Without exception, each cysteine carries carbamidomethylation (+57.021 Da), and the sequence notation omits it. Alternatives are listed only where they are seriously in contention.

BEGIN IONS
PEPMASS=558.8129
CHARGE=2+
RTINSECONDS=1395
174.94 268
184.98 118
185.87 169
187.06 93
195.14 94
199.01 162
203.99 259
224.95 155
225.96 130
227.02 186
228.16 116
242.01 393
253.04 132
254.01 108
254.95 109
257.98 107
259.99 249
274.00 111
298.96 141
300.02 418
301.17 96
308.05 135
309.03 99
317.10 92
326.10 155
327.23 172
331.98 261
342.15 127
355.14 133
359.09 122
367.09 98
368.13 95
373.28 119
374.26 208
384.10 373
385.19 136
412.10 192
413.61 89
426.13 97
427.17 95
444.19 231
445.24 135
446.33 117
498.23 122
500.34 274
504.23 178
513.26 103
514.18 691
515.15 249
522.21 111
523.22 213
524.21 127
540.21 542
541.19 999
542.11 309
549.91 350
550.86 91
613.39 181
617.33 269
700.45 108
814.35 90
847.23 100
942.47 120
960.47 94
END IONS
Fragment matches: 504.23 = y5 | 617.33 = y6 +L | 960.47 = y9 +LTE | 500.34 = b4 | 613.39 = b5 +L | 700.45 = b6 +S | 814.35 = b8 +GG | 942.47 = b9 +Q | 342.15 = y3-H2O | 549.91 = prec-H2O^2
Proposed peptide: RLTELSGGQR
Confidence: secure, 99%
Molecular formula: C45H81N17O16
Monoisotopic mass: 1115.6047 Da
Share of listed intensity explained: 15%
Backbone bonds with an ion: 6 of 9
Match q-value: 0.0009
Protein match: Fe(3+) dicitrate transport ATP-binding protein FecE (fecE, P15031)
Location: 135-144
Residues whose order the peaks leave open: L2-E4

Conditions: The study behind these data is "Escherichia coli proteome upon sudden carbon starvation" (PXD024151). Sample: Escherichia coli. Sample conditions: material: cells. Digestion of the proteins employed trypsin. Instrument: LTQ Orbitrap Elite, CID. The fragment scans are low resolution (about ±0.5 m/z).